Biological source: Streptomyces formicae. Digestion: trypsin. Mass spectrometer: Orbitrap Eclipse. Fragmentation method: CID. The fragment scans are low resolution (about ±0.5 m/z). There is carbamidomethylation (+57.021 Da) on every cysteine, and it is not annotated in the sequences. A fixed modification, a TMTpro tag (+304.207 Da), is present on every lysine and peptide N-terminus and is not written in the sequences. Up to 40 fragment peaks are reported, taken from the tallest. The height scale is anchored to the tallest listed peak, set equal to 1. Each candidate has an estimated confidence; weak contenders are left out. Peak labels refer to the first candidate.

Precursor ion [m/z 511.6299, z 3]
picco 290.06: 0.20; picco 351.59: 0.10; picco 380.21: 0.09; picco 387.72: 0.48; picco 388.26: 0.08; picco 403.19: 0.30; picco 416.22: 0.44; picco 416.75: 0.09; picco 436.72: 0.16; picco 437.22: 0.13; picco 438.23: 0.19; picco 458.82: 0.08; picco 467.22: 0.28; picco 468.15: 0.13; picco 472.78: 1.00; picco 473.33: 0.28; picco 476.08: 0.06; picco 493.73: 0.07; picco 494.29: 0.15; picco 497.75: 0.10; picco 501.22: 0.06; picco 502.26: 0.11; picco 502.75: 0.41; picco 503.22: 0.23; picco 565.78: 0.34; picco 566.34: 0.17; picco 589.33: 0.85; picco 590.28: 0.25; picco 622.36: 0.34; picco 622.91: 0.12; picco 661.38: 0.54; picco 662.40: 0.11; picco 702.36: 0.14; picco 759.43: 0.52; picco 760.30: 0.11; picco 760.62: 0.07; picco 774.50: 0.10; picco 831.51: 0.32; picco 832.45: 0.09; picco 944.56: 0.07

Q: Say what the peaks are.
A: y2 = 290.06; y5²⁺ = 351.59; y6²⁺ = 380.21; b5²⁺ = 387.72; y3 = 403.19; b6²⁺ = 416.22; y7²⁺ = 436.72; b7²⁺ = 472.78; y8²⁺ = 493.73; b8²⁺ = 565.78; y4 = 589.33; y4 M+1 = 590.28; b9²⁺ = 622.36; b4 = 661.38; b4 M+1 = 662.40; y5 = 702.36; y6 = 759.43; y6 M+1 = 760.30; b5 = 774.50; b6 = 831.51; b6 M+1 = 832.45; b7 = 944.56

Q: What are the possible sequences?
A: DAGLLGIWLDR
Chance of being right: 99%